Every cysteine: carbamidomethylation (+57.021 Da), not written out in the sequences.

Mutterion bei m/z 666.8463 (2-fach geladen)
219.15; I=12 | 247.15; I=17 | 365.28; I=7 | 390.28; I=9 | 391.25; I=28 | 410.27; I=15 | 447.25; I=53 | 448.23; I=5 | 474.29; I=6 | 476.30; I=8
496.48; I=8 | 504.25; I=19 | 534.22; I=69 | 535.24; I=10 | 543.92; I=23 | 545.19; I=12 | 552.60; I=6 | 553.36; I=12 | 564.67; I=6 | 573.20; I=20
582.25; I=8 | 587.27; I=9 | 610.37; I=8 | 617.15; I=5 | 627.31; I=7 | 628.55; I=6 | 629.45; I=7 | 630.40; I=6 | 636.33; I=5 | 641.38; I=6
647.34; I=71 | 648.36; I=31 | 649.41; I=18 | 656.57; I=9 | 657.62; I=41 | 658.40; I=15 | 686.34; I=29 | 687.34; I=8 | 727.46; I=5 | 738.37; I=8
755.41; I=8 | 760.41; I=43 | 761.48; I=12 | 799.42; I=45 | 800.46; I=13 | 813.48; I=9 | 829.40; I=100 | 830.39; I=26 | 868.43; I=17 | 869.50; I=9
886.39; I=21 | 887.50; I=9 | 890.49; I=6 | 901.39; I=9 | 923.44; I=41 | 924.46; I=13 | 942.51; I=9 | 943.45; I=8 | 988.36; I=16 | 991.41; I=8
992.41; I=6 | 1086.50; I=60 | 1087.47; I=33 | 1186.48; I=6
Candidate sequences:
  VFYYIISGNEK, probability 0.99
Molecular formula: C64H93N13O18; Calculated monoisotopic mass: 1331.6762 Da; Intensity explained: 64%; Cleavages seen: 8 of 10; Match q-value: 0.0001; Precursor neutral mass: 1331.678 Da; Stretches of unproven order: V1-F2, N9-E10
Interpreted peaks:
647.34 y6
534.22 y5
1086.50 y9
447.25 y4
799.42 b6
760.41 y7
923.44 y8
657.62 prec-H2O++
1087.47 y9 iso1
648.36 y6 iso1
686.34 b5
543.92 y9++
886.39 b7
573.20 b4
868.43 b7-H2O
247.15 b2
410.27 b3
800.46 b6 iso1
924.46 y8 iso1
545.19 a4
761.48 y7 iso1
219.15 a2
535.24 y5 iso1
390.28 y3
887.50 b7 iso1
869.50 b7-H2O iso1
687.34 b5 iso1
629.45 y6-H2O
1186.48 b10
448.23 y4 iso1

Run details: Source organism: Magallana gigas. Conditions of this sample: material: gill mitochondria; extract: phosphoprotein-enriched mitochondrial proteins. Digestion enzyme: trypsin. Expect fragment mass errors of up to 0.5 m/z.